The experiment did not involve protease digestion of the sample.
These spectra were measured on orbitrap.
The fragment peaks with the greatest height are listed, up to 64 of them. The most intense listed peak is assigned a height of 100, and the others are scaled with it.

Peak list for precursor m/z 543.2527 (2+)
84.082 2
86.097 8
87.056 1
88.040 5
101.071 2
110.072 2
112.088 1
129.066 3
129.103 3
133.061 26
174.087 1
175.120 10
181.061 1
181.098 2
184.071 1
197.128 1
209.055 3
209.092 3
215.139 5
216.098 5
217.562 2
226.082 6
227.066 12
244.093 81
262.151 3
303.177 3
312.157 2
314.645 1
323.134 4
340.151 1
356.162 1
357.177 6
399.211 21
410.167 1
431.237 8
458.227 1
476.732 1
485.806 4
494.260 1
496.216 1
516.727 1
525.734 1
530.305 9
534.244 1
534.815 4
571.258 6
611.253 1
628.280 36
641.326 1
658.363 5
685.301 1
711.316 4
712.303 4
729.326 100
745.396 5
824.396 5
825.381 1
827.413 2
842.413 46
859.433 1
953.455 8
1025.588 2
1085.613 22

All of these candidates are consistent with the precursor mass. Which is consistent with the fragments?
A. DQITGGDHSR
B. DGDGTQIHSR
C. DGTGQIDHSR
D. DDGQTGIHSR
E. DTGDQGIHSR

Answer A: DQITGGDHSR. Matching the b and y ions to the spectrum gives 11 for A, 3 for B, 3 for C, 3 for D and 3 for E.

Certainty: confident
Ion assignments: 729.33 -> y7 | 244.09 -> b2 | 842.41 -> y8 | 628.28 -> y6 | 399.21 -> y3 | 227.07 -> b2-17 | 175.12 -> y1 | 86.10 -> imm L/I | 953.46 -> y9-17 | 226.08 -> b2-18 | 571.26 -> y5 | 357.18 -> b3 | 88.04 -> a1 | 216.10 -> a2 | 824.40 -> y8-18 | 215.14 -> int IT | 711.32 -> y7-18 | 712.30 -> y7-17 | 262.15 -> y2 | 110.07 -> imm H | 101.07 -> imm Q | 611.25 -> y6-17 | 314.65 -> y6^2 | 356.16 -> y7-18^2 | 825.38 -> y8-17 | 458.23 -> b4 | 197.13 -> int IT-18 | 340.15 -> b3-17 | 534.24 -> precursor-18^2 | 476.73 -> y9-18^2 | 112.09 -> imm R-17